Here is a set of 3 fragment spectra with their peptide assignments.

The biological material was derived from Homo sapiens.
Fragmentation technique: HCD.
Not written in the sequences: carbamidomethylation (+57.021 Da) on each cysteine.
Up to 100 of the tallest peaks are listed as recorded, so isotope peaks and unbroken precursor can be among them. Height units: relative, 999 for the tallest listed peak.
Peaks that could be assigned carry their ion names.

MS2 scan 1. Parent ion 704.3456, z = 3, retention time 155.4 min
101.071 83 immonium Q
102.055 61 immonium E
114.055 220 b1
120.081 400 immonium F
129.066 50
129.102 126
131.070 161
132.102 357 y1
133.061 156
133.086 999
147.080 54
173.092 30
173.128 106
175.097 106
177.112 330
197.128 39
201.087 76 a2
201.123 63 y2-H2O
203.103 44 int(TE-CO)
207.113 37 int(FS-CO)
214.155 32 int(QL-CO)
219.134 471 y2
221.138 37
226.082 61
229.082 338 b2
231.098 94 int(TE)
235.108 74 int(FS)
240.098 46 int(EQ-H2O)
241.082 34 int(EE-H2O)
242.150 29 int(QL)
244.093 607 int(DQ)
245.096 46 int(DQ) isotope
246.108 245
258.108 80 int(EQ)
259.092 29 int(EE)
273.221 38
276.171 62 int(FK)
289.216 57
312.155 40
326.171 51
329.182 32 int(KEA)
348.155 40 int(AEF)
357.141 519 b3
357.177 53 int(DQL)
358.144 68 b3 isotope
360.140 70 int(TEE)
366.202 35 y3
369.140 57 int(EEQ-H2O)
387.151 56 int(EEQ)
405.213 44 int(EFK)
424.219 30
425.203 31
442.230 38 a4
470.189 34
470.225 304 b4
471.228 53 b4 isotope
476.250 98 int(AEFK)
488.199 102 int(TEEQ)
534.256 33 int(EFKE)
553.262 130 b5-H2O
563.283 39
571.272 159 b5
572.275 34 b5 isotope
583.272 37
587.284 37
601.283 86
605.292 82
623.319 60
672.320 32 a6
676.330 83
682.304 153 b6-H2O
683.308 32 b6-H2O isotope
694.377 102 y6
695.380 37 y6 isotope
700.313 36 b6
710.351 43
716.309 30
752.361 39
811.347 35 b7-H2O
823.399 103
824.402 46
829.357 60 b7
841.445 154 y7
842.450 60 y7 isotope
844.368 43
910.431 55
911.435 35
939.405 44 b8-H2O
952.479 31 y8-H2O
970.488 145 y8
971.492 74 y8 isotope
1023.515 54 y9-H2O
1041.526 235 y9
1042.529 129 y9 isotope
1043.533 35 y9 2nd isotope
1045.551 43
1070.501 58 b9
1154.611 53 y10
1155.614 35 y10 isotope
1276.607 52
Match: [+42.0106]-ADQLTEEQIAEFKEAFSL, probability 99%
Elemental formula: C94H143N21O34
Precursor error: +2.1 ppm
Residues whose order the peaks leave open: K13-A15

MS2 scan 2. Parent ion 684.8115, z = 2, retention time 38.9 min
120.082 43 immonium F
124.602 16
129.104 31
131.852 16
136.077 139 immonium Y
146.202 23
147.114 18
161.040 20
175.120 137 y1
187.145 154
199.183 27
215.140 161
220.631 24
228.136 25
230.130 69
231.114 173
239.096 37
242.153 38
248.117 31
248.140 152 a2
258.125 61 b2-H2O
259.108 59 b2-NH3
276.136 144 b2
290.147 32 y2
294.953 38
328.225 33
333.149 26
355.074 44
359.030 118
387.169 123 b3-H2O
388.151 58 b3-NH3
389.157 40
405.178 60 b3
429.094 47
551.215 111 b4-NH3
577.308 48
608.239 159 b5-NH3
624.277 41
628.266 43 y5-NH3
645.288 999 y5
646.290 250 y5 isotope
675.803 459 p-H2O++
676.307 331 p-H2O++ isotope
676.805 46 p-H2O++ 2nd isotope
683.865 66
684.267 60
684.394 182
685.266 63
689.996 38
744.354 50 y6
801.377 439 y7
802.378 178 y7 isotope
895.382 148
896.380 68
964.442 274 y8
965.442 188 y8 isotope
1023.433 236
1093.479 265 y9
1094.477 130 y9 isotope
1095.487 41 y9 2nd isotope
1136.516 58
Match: QFEYGVPEEDR, probability 99%
Elemental formula: C60H85N15O22
Precursor error: +6.6 ppm
Residues whose order the peaks leave open: Q1-F2, P7-E9

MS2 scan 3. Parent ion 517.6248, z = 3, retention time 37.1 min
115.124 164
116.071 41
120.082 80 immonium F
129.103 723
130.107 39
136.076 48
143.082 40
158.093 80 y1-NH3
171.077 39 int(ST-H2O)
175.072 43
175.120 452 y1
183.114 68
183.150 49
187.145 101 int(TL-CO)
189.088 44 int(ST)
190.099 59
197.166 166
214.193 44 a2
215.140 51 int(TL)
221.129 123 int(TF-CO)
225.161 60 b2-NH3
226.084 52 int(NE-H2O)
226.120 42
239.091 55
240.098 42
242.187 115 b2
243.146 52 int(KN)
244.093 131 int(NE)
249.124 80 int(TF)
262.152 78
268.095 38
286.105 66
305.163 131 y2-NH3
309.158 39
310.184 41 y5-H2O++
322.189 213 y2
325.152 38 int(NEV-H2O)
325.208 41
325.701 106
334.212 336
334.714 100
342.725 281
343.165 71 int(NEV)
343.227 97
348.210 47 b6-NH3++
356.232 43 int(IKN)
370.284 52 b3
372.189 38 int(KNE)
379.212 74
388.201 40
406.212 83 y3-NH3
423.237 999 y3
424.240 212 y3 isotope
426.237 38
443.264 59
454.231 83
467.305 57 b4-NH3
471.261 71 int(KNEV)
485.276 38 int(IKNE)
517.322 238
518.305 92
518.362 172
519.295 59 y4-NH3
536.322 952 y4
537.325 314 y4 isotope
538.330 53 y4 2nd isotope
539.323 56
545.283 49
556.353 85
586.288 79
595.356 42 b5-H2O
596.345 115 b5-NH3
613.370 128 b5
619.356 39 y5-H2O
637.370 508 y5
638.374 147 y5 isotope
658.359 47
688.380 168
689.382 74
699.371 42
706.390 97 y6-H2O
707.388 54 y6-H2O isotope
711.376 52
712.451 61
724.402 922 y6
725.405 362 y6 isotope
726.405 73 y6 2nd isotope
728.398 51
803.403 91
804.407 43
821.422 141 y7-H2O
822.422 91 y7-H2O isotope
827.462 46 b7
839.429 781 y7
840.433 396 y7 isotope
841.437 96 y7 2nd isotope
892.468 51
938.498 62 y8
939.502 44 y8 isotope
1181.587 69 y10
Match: KIKNEVDSTLTFR, probability 99%
Elemental formula: C68H115N19O22
Precursor error: +4.0 ppm
Residues whose order the peaks leave open: K1-I2, N4-E5